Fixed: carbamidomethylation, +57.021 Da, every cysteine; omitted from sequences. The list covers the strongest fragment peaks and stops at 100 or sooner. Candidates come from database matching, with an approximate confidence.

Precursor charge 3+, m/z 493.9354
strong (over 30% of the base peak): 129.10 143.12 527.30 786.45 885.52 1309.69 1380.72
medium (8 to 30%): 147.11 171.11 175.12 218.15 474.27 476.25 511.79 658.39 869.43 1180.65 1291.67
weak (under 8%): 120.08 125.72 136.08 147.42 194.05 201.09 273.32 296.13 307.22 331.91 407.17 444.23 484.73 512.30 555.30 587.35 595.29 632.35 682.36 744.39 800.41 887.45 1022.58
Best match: VAEASHVQAIAIDR (confidence 0.99)
Monoisotopic mass: 1478.7841 Da; Share of listed intensity explained: 68%; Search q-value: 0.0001; Protein match: Uncharacterized protein LOC113501695 (LOC113501695, A0A7E5WD99); Species: Trichoplusia ni; Neutral mass: 1478.784 Da
Annotation: 143.12 a_2, 171.11 b_2, 175.12 y_1, 201.09 internal AE, 296.13 internal ASH, 474.27 y_4, 511.79 y_9++, 555.30 y_10++, 587.35 y_5, 595.29 b_6, 658.39 y_6, 682.36 y_13-NH3++, 786.45 y_7, 885.52 y_8, 1022.58 y_9, 1180.65 y_11, 1291.67 y_12-H2O, 1309.69 y_12, 1380.72 y_13

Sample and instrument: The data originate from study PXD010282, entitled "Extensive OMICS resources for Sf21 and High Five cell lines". Organisms in this study: Spodoptera frugiperda and Trichoplusia ni. Conditions of this sample: strain: High Five; material: cells; extract: tryptic peptides, high pH reversed-phase prefractionated; method: MaxQuant Andromeda peak list, HCD FTMS. Proteolytic enzyme: trypsin. Fragment m/z values are singly charged equivalents where a charge could be assigned, and as recorded otherwise.